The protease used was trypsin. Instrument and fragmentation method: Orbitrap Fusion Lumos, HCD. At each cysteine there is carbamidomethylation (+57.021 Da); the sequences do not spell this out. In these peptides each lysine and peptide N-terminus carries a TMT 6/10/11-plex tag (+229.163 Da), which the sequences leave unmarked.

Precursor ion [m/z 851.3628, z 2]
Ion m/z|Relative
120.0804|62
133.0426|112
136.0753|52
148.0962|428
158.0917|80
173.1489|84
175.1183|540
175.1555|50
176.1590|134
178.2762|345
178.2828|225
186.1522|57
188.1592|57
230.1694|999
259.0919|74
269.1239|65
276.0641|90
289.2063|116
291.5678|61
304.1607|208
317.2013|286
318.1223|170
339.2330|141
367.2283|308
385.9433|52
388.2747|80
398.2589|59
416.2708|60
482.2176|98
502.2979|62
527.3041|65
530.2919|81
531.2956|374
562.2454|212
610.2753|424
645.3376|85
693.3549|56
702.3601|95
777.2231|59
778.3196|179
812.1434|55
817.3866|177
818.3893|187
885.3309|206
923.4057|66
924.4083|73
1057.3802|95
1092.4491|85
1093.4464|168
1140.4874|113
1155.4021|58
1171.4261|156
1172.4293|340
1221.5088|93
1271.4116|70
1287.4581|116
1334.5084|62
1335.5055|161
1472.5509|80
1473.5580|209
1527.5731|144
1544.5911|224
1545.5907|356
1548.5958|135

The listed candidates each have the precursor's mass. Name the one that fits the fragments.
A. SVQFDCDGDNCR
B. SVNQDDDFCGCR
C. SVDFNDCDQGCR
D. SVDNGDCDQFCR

D, namely SVDNGDCDQFCR. Compare the matched b and y ions: 3 for A, 4 for B, 5 for C and 13 for D.

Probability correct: 99%
Fragment matches: {"y1": 175.1183, "y3": 482.2176, "y4": 610.2753, "y6": 885.3309, "y8": 1057.3802, "y9": 1171.4261, "b1": 317.2013, "b2": 416.2708, "b3": 531.2956, "b4": 645.3376, "b5": 702.3601, "b6": 817.3866, "b8": 1092.4491, "y1-NH3": 158.0917, "y2-NH3": 318.1223, "b2-H2O": 398.2589, "a1": 289.2063, "a2": 388.2747, "imm. F": 120.0804, "imm. C(cam)": 133.0426, "cleaved tag": 230.1694, "b6 isotope": 818.3893}